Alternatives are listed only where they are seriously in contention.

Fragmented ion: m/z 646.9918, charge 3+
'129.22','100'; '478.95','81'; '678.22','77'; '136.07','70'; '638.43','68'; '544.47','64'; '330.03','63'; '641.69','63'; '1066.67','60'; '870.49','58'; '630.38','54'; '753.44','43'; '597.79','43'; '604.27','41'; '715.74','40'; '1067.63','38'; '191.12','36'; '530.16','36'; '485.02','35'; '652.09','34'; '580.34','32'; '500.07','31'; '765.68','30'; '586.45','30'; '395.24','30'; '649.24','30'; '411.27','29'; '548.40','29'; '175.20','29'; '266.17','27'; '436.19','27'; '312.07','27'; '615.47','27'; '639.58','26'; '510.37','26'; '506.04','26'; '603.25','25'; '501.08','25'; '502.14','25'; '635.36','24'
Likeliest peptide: AEYLREHGMVDQVVHR
Probability: 0.99
PTMs: none
Explained intensity: 36%
Cleavages seen: 9 of 15
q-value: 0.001
Measured neutral mass: 1937.954 Da
Order taken from the database: A1-R5, E6-G8
Peak labels:
'129.22','100' "?"; '478.95','81' "b8^2+"; '678.22','77' "?"; '136.07','70' "Imm-Y"; '638.43','68' "y5"; '544.47','64' "b9^2+"; '330.03','63' "?"; '641.69','63' "?"; '1066.67','60' "?"; '870.49','58' "?"; '630.38','54' "?"; '753.44','43' "y6"; '597.79','43' "?"; '604.27','41' "?"; '715.74','40' "b12^2+"; '1067.63','38' "?"; '191.12','36' "?"; '530.16','36' "?"; '485.02','35' "?"; '652.09','34' "?"; '580.34','32' "y14^3+ or y10-H2O^2+"; '500.07','31' "?"; '765.68','30' "?"; '586.45','30' "?"; '395.24','30' "?"; '649.24','30' "?"; '411.27','29' "y3"; '548.40','29' "?"; '175.20','29' "y1"; '266.17','27' "?"; '436.19','27' "y11^3+"; '312.07','27' "y2"; '615.47','27' "b5-H2O"; '639.58','26' "y5 iso1"; '510.37','26' "y4"; '506.04','26' "?"; '603.25','25' "?"; '501.08','25' "?"; '502.14','25' "?"; '635.36','24' "?"

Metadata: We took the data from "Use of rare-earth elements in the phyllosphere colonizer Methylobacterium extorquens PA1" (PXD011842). Sample origin: Methylorubrum extorquens PA1. Peptides were produced with trypsin as the protease. Instrument used: Orbitrap Fusion. Fragmentation used: HCD. Fragment m/z values are accurate only to about 0.5.